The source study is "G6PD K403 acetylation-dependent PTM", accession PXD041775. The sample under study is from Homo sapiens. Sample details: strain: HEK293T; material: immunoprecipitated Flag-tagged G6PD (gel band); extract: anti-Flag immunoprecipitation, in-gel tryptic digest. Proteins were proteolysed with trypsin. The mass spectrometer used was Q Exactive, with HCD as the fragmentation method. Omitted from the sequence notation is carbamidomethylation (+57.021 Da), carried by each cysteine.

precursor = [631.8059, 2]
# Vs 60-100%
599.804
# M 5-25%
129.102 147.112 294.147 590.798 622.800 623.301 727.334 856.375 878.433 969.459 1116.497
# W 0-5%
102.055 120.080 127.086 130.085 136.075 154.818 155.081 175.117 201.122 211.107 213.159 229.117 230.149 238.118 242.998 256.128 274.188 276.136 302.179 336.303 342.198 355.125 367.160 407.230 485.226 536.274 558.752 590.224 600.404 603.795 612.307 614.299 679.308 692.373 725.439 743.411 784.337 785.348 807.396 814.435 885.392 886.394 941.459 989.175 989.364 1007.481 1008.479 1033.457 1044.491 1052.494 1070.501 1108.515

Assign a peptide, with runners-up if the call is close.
{"RGPTEADELM(ox)K": "high"}

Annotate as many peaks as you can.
[(147.112, "y1"), (294.147, "y2"), (407.230, "y3"), (536.274, "y4"), (612.307, "b6"), (727.334, "b7"), (856.375, "b8"), (969.459, "b9"), (1116.497, "b10"), (558.752, "b10++"), (129.102, "y1-H2O"), (130.085, "y1-NH3"), (230.149, "y2-CH4SO"), (276.136, "y2-H2O"), (1052.494, "b10-CH4SO"), (941.459, "a9"), (599.804, "prec-CH4SO++"), (622.800, "prec-H2O++"), (238.118, "internal GPT-H2O"), (256.128, "internal GPT"), (102.055, "E immonium"), (623.301, "prec-H2O++ 13C")]

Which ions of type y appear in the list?
y1, y2, y3 and y4.